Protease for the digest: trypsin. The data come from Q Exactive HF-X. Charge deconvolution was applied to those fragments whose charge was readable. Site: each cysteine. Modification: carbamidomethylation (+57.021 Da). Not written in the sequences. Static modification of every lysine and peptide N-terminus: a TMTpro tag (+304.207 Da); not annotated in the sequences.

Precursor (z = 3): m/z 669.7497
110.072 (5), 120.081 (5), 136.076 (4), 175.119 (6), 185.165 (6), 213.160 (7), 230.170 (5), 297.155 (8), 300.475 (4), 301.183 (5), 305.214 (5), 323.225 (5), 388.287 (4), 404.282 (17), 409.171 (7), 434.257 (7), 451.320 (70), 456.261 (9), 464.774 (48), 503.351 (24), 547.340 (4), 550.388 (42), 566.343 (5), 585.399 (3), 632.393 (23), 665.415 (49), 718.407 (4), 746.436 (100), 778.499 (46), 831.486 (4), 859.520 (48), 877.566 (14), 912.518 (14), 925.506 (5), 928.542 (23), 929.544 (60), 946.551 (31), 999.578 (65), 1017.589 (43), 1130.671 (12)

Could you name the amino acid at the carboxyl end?
The residue is lysine (K).

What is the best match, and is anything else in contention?
  VVENLSALVLDVK - confident, 99%

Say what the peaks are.
185.17 [internal LV-28] | 213.16 [internal LV] | 305.21 [whole tag] | 404.28 [b1] | 451.32 [y1] | 503.35 [b2] | 550.39 [y2] | 632.39 [b3] | 665.42 [y3] | 746.44 [b4] | 778.50 [y4] | 859.52 [b5] | 877.57 [y5] | 928.54 [b6-18] | 946.55 [b6] | 999.58 [b7-18] | 1017.59 [b7] | 1130.67 [b8]

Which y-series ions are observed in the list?
y1, y2, y3, y4 and y5.